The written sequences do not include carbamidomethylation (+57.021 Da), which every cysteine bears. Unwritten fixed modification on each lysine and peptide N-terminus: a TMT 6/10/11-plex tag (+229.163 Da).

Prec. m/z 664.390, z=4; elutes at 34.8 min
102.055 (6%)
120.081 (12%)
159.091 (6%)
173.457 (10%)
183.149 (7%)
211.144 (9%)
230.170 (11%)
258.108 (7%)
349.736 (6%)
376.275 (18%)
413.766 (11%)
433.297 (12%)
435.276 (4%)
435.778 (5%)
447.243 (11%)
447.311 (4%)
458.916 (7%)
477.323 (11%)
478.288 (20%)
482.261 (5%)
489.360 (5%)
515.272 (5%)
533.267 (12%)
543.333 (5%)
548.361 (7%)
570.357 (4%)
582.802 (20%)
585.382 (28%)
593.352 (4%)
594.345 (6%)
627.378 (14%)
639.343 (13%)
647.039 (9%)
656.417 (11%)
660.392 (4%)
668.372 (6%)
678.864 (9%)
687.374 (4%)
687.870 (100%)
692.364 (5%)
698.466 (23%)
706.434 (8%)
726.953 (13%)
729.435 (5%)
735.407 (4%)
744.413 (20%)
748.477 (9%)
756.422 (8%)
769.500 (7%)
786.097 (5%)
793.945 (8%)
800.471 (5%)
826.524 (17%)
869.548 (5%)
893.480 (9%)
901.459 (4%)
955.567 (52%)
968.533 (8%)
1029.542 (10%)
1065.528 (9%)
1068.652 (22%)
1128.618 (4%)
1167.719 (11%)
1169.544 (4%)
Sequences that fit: {"LLELQELVLPLVGN(deam)HEGHGK": "98%"}
Modifications: deamidation on N14
Theoretical neutral mass: 2653.5209 Da
Share of listed intensity explained: 66%
Precursor neutral mass: 2653.531 Da
Order not fixed by the main ion series: L1-E3, G13-N14
Marked peaks: 102.055 -> E immonium, 183.149 -> int LP-CO, 211.144 -> int LP, 230.170 -> tag ion, 258.108 -> int QE, 376.275 -> y1, 433.297 -> y2, 447.243 -> y6 2+, 458.916 -> y11 3+, 482.261 -> int PLVGN(deam), 533.267 -> y8 2+, 570.357 -> y3, 582.802 -> y9 2+, 585.382 -> b3, 627.378 -> y4, 639.343 -> y10 2+, 678.864 -> y11-H2O 2+, 687.870 -> y11 2+, 698.466 -> b4, 735.407 -> y12-H2O 2+, 744.413 -> y12 2+, 756.422 -> y5, 793.945 -> y13 2+, 826.524 -> b5, 893.480 -> y6, 955.567 -> b6, 1065.528 -> y8, 1068.652 -> b7, 1167.719 -> b8

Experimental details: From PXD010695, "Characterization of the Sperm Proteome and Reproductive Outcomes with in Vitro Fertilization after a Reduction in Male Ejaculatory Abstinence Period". Source organism: Homo sapiens. Experimental condition: material: sperm from semen; clinical group: normal. The protease here was trypsin. Acquired on Orbitrap Fusion with HCD.